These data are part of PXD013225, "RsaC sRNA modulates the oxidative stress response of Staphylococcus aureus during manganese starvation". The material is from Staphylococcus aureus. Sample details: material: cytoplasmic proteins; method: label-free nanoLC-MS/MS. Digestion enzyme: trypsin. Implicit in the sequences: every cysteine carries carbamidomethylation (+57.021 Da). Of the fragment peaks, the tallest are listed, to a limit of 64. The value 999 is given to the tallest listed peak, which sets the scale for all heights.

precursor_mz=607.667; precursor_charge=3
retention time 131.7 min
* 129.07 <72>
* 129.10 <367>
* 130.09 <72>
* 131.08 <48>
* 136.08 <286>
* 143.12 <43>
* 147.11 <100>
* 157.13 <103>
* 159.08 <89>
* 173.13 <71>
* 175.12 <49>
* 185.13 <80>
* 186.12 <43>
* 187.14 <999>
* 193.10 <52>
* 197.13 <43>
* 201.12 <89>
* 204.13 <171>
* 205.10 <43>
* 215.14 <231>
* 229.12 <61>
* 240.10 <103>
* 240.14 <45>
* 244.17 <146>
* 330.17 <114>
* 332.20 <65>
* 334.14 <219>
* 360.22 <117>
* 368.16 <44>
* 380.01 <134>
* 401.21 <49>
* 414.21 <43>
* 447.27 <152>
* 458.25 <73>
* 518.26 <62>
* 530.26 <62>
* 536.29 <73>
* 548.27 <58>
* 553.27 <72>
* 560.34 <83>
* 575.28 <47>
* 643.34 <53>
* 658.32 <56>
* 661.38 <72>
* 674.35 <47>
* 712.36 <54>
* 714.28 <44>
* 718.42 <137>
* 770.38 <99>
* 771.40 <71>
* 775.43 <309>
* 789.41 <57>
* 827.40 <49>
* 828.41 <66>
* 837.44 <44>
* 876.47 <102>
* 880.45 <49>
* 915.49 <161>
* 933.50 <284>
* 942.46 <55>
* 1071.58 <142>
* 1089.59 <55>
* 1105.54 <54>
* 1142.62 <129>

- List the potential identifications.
  TIDAFLAGVGTGGTLSGVGK, probability 0.99

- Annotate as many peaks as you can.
  147.11 y1; 204.13 y2; 360.22 y4; 560.34 y6; 661.38 y7; 718.42 y8; 775.43 y9; 876.47 y10; 933.50 y11; 1089.59 y13; 215.14 b2; 330.17 b3; 401.21 b4; 548.27 b5; 789.41 b8; 129.10 y1-H2O; 130.09 y1-NH3; 186.12 y2-H2O; 915.49 y11-H2O; 458.25 y11-H2O++; 1071.58 y13-H2O; 536.29 y13-H2O++; 1142.62 y14-H2O; 197.13 b2-H2O; 530.26 b5-H2O; 643.34 b6-H2O; 771.40 b8-H2O; 187.14 a2; 129.07 int(AG); 131.08 int(GT-CO); 157.13 int(LA-CO); 159.08 int(GT); 173.13 int(LS-CO); 185.13 int(LA); 201.12 int(LS); 229.12 int(ID); 332.20 int(AFL); 334.14 int(DAF)

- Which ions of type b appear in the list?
  b2, b3, b4, b5 and b8.

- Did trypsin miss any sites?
  Missed sites: 0.

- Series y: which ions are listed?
  y1, y2, y4, y6, y7, y8, y9, y10, y11 and y13.